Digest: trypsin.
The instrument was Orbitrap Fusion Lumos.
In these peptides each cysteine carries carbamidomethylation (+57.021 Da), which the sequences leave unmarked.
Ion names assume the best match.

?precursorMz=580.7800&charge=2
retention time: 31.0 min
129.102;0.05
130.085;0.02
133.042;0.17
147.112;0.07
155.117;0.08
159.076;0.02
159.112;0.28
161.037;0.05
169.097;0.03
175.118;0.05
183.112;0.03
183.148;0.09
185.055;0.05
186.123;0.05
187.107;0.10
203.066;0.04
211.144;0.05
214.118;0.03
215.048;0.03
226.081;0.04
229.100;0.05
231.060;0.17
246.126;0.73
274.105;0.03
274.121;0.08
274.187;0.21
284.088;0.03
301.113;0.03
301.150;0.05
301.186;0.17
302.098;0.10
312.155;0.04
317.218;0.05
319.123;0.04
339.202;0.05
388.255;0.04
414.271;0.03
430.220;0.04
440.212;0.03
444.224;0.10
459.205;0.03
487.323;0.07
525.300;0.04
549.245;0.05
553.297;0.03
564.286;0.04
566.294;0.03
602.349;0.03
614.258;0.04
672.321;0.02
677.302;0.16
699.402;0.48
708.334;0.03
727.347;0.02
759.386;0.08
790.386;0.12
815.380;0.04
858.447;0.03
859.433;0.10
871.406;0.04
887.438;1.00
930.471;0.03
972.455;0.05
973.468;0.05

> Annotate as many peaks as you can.
887.44,y7
246.13,a2
274.19,y2
133.04,a1
677.30,y5
790.39,y6
444.22,y7^2
183.15,int(LP-CO)
274.12,b2
175.12,y1
211.14,int(LP)
339.20,int(PLQ)
549.25,y4
614.26,int(PLQCD)

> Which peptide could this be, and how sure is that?
CLPLQCDVR
Probability correct: 0.99
Another precursor seems to contribute: DDACPDVAGLK [z=2] - y1 147.11, b2 231.06, b3 302.10, y3 317.22, y4 388.26, y5 487.32, y6 602.35, y7 699.40, y8 859.43, y9 930.47